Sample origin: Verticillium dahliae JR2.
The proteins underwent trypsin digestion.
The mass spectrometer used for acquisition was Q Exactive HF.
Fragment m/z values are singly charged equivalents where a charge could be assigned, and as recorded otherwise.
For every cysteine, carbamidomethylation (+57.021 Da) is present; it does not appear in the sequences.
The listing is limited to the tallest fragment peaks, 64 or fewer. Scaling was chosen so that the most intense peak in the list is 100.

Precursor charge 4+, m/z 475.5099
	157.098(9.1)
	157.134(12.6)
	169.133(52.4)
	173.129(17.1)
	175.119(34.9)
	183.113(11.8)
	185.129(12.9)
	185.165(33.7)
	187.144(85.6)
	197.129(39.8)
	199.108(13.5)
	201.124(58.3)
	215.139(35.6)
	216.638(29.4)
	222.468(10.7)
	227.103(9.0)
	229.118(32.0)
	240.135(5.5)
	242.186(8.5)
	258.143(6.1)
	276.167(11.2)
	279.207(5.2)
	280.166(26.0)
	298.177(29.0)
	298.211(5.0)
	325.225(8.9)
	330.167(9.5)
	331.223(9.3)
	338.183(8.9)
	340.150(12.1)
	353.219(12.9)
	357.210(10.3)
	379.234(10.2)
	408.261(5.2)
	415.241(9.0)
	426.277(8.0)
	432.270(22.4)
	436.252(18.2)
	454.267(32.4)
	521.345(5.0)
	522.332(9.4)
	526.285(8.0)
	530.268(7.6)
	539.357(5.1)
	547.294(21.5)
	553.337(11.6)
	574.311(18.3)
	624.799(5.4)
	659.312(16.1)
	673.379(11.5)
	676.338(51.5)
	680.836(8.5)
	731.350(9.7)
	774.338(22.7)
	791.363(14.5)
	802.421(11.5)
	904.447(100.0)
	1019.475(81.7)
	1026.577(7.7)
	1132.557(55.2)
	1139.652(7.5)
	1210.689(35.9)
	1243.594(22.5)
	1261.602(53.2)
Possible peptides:
1. IKPVTVELDLDEDRTR | 0.99
Calculated monoisotopic mass: 1898.0109 Da
Precursor mass error: -0.2 ppm
Explained intensity: 64%
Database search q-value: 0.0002
Measured neutral mass: 1898.010 Da
Peak assignments: 904.45 = y7; 1019.48 = y8; 201.12 = int(VT); 1132.56 = y9; 1261.60 = y10; 169.13 = int(PV-CO); 676.34 = y5; 197.13 = int(PV); 175.12 = y1; 229.12 = int(VE); 216.64 = y3(2+); 298.18 = int(PVT); 280.17 = int(PVT-H2O); 774.34 = y6-NH3; 1243.59 = y10-H2O; 432.27 = y3; 547.29 = y4; 173.13 = int(VT-CO); 659.31 = y5-NH3; 791.36 = y6; 183.11 = int(VT-H2O); 276.17 = y2; 330.17 = int(TVE); 522.33 = b5-NH3; 415.24 = y3-NH3; 325.23 = int(KPV); 242.19 = b2; 680.84 = y11(2+); 526.29 = int(PVTVE); 530.27 = y4-NH3; 539.36 = b5; 521.35 = b5-H2O